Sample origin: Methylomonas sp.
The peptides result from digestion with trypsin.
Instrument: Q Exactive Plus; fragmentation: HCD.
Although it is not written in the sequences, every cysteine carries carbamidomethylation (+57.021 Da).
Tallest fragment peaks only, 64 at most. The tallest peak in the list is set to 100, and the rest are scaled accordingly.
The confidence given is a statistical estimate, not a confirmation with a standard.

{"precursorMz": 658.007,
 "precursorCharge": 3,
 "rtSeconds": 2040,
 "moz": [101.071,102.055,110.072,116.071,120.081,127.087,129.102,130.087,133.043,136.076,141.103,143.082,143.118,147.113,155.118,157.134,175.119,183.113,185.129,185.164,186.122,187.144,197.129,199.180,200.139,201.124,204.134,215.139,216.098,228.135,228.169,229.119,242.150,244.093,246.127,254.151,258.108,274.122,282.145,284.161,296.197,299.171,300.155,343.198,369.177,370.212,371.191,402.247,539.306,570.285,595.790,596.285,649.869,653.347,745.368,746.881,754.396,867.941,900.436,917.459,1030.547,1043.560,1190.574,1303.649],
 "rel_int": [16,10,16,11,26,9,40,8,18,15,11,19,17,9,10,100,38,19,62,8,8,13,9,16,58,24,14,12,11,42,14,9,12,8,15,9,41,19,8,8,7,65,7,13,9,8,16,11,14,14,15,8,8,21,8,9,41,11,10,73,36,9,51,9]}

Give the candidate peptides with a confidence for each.
ALNIAADICIYTNHNLR
Assignment confidence: almost certain

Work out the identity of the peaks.
110.07 is imm H, 133.04 is imm C(cam), 136.08 is imm Y, 143.08 is internal AA, 157.13 is a(2), 175.12 is y(1), 185.13 is b(2), 200.14 is internal LN-28, 201.12 is internal DI-28, 216.10 is internal TN, 228.14 is internal LN, 229.12 is internal DI, 246.13 is internal IC-28, 258.11 is internal AAD, 274.12 is internal IC, 282.15 is b(3)-17, 299.17 is b(3), 300.16 is internal ADI, 370.21 is internal NIAA, 371.19 is internal IAAD, 402.25 is y(3), 539.31 is y(4), 595.79 is y(9)^2+, 653.35 is y(5), 745.37 is y(12)^2+, 754.40 is y(6), 900.44 is y(7)-17, 917.46 is y(7), 1030.55 is y(8), 1190.57 is y(9), 1303.65 is y(10)

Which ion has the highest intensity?
The peak at m/z 157.134 belongs to a(2), i.e. the first 2 residues (AL), charge 1+, minus CO.

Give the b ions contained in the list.
b2 and b3.

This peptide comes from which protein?
ATP-dependent protease subunit HslV (hslV, A0A177NAD5, Methylomonas koyamae), residues 157 to 173.